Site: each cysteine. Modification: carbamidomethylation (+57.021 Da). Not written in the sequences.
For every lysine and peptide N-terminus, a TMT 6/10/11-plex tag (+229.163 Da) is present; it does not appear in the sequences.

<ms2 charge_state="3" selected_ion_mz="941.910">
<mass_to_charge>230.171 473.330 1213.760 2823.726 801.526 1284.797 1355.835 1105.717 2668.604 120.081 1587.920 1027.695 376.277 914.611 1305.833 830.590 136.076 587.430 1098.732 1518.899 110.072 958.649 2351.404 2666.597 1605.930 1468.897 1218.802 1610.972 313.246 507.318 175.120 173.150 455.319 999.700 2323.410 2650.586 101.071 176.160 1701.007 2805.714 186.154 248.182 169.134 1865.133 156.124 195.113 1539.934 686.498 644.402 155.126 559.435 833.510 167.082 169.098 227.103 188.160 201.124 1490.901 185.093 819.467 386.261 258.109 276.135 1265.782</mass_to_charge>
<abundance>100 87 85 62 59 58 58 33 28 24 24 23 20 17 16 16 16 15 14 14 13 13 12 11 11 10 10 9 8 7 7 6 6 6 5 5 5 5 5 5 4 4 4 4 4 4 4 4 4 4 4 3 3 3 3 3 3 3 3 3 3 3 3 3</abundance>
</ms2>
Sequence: KVDIIADAAYSIFQKPK - confident, 99%
Modified residues: only the fixed ones
Chemical formula: C121[13C]16H223N25[15N]4O33
Cleavages seen: 16 of 16
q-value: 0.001
Protein: Hydroxysteroid dehydrogenase-like protein 2 (HSDL2, Q6YN16)
Residues: 220-236
Organism: Homo sapiens
Precursor neutral mass: 2822.708 Da
Matched peaks:
230.171 → cleaved tag
473.330 → y2
1213.760 → b7
2823.726 → precursor
801.526 → b3
1284.797 → b8
1355.835 → b9
1105.717 → y5
120.081 → immonium F
1587.920 → b11-H2O
1027.695 → b5
376.277 → y1
914.611 → b4
1305.833 → y7
830.590 → y3
136.076 → immonium Y
587.430 → b1
1098.732 → b6
1518.899 → b10
958.649 → y4
2351.404 → b15
1605.930 → b11
1468.897 → y8
1218.802 → y6
1610.972 → y10
455.319 → y2-H2O
999.700 → a5
2323.410 → a15
101.071 → immonium Q
1701.007 → b12-H2O
1539.934 → y9
686.498 → b2
559.435 → a1
201.124 → internal-SI
1490.901 → a10
258.109 → internal-ADA
276.135 → internal-FQ

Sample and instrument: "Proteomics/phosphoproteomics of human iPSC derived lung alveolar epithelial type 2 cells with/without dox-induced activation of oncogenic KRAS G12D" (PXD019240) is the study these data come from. Sample origin: Homo sapiens. Proteins were subjected to digestion with trypsin. Instrument | Q Exactive HF-X. Note that fragments of known charge are reported as if singly charged.